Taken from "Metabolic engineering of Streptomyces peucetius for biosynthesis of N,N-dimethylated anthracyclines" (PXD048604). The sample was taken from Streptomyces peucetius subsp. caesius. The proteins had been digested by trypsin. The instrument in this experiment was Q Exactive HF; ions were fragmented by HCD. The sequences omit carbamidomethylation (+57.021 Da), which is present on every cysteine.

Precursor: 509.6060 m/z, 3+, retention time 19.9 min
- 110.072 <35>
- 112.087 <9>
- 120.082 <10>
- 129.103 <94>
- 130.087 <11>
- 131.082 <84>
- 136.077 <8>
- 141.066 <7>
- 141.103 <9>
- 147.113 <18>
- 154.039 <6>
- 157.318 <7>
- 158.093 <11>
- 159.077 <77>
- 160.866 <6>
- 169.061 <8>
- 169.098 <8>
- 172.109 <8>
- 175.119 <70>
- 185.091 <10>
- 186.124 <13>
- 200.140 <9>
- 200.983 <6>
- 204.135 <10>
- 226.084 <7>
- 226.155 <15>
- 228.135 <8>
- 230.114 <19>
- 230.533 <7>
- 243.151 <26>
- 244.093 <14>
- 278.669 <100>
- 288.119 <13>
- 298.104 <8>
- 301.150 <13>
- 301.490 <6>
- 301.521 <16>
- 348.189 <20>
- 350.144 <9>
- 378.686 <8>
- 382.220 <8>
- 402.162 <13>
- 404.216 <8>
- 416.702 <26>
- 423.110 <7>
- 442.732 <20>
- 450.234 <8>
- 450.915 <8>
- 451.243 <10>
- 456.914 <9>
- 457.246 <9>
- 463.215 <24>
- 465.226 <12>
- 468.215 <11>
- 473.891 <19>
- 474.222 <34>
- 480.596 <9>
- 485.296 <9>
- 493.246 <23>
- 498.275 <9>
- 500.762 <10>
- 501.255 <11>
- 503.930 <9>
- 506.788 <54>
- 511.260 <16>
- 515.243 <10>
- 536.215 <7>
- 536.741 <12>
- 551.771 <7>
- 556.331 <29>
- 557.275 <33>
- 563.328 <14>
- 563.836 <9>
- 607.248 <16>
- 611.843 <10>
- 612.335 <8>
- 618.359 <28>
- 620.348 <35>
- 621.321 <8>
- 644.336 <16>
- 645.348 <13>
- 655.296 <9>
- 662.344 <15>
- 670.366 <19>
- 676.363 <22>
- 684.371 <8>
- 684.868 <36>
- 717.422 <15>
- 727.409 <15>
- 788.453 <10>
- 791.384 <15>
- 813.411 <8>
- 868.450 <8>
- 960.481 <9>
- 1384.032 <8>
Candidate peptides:
1. SAENIKVNDAPGRR, 0.99
PTMs: none | Theoretical neutral mass: 1525.7961 Da | Cleavages seen: 8 of 13 | Observed mass: 1525.796 Da
Ion assignments: 175.119 -> y1, 485.296 -> y4, 243.151 -> y4 2+, 556.331 -> y5, 278.669 -> y5 2+, 506.788 -> y9 2+, 563.328 -> y10 2+, 620.348 -> y11 2+, 684.868 -> y12 2+, 456.914 -> y12 3+, 480.596 -> y13 3+, 159.077 -> b2, 288.119 -> b3, 402.162 -> b4, 515.243 -> b5, 158.093 -> y1-NH3, 498.275 -> y9-NH3 2+, 611.843 -> y11-NH3 2+, 676.363 -> y12-NH3 2+, 141.066 -> b2-H2O, 131.082 -> a2, 503.930 -> parent-NH3 3+, 382.220 -> int(APGR), 112.087 -> immonium R-NH3, 457.246 -> y12 3+ isotope